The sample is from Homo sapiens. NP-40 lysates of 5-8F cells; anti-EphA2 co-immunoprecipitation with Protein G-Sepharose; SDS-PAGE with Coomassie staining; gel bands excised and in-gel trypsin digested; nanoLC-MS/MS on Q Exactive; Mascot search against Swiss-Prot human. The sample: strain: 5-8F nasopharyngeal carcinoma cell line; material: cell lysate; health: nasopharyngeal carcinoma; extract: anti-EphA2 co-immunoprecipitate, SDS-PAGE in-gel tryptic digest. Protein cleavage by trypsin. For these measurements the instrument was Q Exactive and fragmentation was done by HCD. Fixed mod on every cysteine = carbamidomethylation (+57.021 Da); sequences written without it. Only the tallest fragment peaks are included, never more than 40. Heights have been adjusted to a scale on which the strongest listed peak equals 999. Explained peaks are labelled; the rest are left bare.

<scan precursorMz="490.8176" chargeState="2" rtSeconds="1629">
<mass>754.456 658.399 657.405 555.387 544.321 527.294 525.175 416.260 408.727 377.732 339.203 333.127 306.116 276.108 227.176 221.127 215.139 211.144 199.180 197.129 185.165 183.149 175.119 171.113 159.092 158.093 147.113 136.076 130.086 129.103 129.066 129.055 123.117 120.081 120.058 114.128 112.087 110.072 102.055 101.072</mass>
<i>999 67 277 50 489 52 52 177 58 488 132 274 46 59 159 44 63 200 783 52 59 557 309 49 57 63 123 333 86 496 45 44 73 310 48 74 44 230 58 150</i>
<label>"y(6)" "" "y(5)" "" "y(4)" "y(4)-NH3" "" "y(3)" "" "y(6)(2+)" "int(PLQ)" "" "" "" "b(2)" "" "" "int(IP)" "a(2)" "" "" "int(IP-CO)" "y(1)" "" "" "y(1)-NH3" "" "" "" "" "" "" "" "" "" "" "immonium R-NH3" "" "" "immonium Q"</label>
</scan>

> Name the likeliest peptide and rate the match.
IIPLQLQR (confident, 99%)

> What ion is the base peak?
At m/z 754.456: y(6), corresponding to the last 6 residues (PLQLQR), charge 1+.

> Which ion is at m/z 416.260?
The signal at m/z 416.260 corresponds to y(3), namely the last 3 residues (LQR), charge 1+.